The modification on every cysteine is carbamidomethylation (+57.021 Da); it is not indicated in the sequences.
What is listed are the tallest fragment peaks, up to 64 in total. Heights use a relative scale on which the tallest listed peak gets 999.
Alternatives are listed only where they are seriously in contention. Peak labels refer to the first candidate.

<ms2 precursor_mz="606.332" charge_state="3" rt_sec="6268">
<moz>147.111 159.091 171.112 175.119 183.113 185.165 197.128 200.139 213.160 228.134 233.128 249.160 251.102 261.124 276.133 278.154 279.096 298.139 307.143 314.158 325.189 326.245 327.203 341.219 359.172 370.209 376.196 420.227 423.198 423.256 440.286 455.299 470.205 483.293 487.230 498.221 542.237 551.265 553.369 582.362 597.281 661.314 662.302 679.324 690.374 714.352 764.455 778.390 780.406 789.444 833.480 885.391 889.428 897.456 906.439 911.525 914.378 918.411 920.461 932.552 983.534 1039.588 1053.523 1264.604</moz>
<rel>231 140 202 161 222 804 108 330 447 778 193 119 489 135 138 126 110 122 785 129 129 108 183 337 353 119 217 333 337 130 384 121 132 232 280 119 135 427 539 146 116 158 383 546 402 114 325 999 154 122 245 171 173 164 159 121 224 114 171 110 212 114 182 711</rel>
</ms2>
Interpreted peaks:
147.111	y1 +K
307.143	y2 +C
420.227	y3 +I
551.265	y4 +M
276.133	y4 2+
679.324	y5 +Q
778.390	y6 +V
906.439	y7 +Q
1053.523	y8 +F
1264.604	y10 +PN
213.160	b2 +LV
326.245	b3 +I
440.286	b4 +N
553.369	b5 +L
764.455	b7 +PN
911.525	b8 +F
1039.588	b9 +Q
662.302	y5-NH3
889.428	y7-NH3
423.256	b4-NH3
185.165	a2
200.139	int IN-CO
228.134	int IN
327.203	int VIN
341.219	int INL
359.172	int PNF
487.230	int PNFQ
714.352	int PNFQVQ
Putative IDs:
1. LVINLPNFQVQMICK (99%)
Elemental formula: C82H137N21O21S2 | Calculated mass: 1815.9739 Da | Matched intensity: 62% | Neutral mass: 1815.974 Da

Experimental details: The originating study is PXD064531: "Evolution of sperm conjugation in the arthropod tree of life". Recorded for this sample: organism: Cuerna striata; material: spermatostyles (pooled from several males); extract: SDS-PAGE gel slice, in-gel tryptic digest; fraction: gel slice 4. Digestion protease: trypsin. Acquisition was done on Orbitrap Fusion Lumos.